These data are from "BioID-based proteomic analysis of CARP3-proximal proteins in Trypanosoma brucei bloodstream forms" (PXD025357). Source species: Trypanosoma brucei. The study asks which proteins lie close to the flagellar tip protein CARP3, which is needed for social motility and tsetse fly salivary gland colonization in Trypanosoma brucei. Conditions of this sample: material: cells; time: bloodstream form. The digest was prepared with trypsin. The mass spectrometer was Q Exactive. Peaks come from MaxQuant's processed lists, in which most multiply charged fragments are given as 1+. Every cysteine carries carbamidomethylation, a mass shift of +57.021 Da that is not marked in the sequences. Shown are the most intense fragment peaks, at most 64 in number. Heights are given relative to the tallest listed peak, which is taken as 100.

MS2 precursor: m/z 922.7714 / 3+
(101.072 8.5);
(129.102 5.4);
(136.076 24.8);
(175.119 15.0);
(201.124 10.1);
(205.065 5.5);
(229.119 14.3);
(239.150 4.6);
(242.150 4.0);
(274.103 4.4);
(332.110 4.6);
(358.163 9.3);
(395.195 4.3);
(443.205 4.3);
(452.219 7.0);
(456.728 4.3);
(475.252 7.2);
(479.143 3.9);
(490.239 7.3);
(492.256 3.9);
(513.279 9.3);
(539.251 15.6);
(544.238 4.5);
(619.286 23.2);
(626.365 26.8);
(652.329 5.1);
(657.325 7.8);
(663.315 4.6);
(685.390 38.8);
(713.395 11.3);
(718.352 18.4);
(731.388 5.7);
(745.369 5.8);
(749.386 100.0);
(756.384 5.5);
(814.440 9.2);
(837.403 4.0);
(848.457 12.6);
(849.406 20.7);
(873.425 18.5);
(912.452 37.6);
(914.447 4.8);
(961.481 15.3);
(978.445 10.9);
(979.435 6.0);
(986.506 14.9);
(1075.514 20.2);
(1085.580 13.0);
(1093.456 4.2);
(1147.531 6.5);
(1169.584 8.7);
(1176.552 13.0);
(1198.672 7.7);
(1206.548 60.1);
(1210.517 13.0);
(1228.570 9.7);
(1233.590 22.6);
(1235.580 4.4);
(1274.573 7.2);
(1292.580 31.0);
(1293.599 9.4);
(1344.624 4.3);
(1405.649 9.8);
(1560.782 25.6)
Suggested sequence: VREQLSTM[Oxidation]TDDLQGTYYPLSGM[Oxidation]TK (very high)
PTMs: oxidation on M8 and oxidation on M22 | Chemical formula: C117H188N30O43S2 | Calculated mass: 2765.2888 Da | Precursor mass error: +1.3 ppm | Matched intensity: 60% | Bonds covered: 16 of 23 | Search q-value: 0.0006 | Neutral mass: 2765.292 Da | Order not fixed by the main ion series: V1-Q4, T9-D11, M22-K24
Peaks accounted for: 749.386 y7, 685.390 y7-CH4SO, 912.452 y8, 1292.580 b11, 626.365 b5, 136.076 imm(Y), 1233.590 y11, 1075.514 y9, 539.251 y5, 961.481 b8, 229.119 internal DL, 1176.552 y10, 848.457 y8-CH4SO, 713.395 b6, 201.124 internal LS, 1405.649 b12, 513.279 b4, 814.440 b7, 1169.584 y11-CH4SO, 101.072 imm(Q), 475.252 y5-CH4SO, 1274.573 b11-H2O, 452.219 y4, 731.388 y7-H2O, 205.065 internal GM[Oxidation], 129.102 y1-H2O, 652.329 y6, 239.150 b2-NH3, 332.110 internal TDD, 395.195 y3, 1344.624 y12-NH3, 456.728 y8^2, 242.150 internal QL, 837.403 b15-H2O^2, 479.143 internal M[Oxidation]TDD